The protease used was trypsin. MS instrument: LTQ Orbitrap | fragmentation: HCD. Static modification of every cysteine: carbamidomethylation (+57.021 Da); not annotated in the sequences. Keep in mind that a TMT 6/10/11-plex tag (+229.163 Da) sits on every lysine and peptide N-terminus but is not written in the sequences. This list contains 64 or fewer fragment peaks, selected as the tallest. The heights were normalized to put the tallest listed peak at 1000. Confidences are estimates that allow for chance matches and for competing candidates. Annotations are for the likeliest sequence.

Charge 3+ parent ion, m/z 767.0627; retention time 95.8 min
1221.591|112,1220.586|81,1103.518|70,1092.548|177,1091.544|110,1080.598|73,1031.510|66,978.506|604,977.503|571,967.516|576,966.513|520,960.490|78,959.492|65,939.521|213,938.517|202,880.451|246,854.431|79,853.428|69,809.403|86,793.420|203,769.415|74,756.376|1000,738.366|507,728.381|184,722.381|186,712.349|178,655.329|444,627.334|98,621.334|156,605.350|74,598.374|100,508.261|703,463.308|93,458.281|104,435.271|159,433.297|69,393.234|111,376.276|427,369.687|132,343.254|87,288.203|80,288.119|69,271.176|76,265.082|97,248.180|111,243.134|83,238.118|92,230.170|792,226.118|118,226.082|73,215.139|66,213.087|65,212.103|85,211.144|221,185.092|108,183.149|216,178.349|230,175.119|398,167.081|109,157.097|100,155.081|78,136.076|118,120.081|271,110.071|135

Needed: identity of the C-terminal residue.
R, arginine.

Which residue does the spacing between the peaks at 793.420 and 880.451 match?
Difference 87.031, in line with serine (S) (residue mass 87.032).

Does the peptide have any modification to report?
No, none to report.

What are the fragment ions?
imm F: 120.081
imm Y: 136.076
internal PS-CO: 157.097
internal PS-H2O: 167.081
y1: 175.119
internal PL-CO: 183.149
internal PS: 185.092
internal PL: 211.144
internal NP: 212.103
internal IE-CO: 215.139
intact tag: 230.170
internal IE: 243.134
y2-NH3: 271.176
internal TGE: 288.119
y2: 288.203
b1: 393.234
y3: 435.271
b2: 508.261
y5: 621.334
a3: 627.334
b3: 655.329
y6: 722.381
a4: 728.381
b4-H2O: 738.366
b4: 756.376
y7: 793.420
b5: 853.428
y8: 880.451
a6: 938.517
a6 13C: 939.521
y9-H2O: 959.492
y9-H2O 13C: 960.490
b6: 966.513
b6 13C: 967.516
y9: 977.503
y9 13C: 978.506
y10: 1091.544
y11: 1220.586
y11 13C: 1221.591

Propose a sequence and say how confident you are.
* YDFTPLIENPSATGEFLR (prob. 99%)